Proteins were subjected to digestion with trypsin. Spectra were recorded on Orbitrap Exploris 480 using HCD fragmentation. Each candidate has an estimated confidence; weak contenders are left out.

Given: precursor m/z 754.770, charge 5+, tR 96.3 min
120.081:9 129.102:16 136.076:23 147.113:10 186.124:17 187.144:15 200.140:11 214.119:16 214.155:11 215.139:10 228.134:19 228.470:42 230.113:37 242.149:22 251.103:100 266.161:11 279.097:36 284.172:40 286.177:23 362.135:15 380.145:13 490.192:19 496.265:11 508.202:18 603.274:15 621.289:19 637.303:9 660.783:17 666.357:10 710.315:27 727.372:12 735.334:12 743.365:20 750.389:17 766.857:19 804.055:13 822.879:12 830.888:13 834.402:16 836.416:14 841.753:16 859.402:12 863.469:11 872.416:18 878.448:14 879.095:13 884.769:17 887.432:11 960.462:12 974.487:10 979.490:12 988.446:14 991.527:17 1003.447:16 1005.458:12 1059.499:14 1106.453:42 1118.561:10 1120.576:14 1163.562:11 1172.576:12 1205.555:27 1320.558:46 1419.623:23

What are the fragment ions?
y1 +K at 147.113, y2 +H at 284.172, y6 at 743.365, y7 +E at 872.416, y8 +M at 1003.447, y9 +C at 1106.453, y10(2+) +V at 603.274, y11 +D at 1320.558, y11(2+) at 660.783, y12 +V at 1419.623, y12(2+) at 710.315, y13(2+) +I at 766.857, y14(2+) +Q at 830.888, y15(2+) +L at 887.432, y21(3+) at 804.055, y22(3+) +L at 841.753, y23(3+) +E at 884.769, y25(3+) +NL at 960.462, y26(3+) +G at 979.490, b2 +DY at 279.097, b3 +T at 380.145, b4 +Q at 508.202, b5 +I at 621.289, b6 +N at 735.334, b7 +V at 834.402, b9 +GN at 1005.458, b10 +L at 1118.561, y1-H2O at 129.102, y2-H2O at 266.161, b3-H2O at 362.135, b4-H2O at 490.192, b9-NH3 at 988.446, a2 at 251.103, internal-NV-CO at 186.124, internal-IN-CO at 200.140, internal-NV at 214.119, internal-QI-CO at 214.155, internal-IN at 228.134, internal-TQ at 230.113, internal-QI at 242.149, immonium Y at 136.076

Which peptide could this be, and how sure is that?
DYTQINVGNLELSANHNILQIVDVCMESEKDHK
Chance of being right: 99%
Not ruled out: none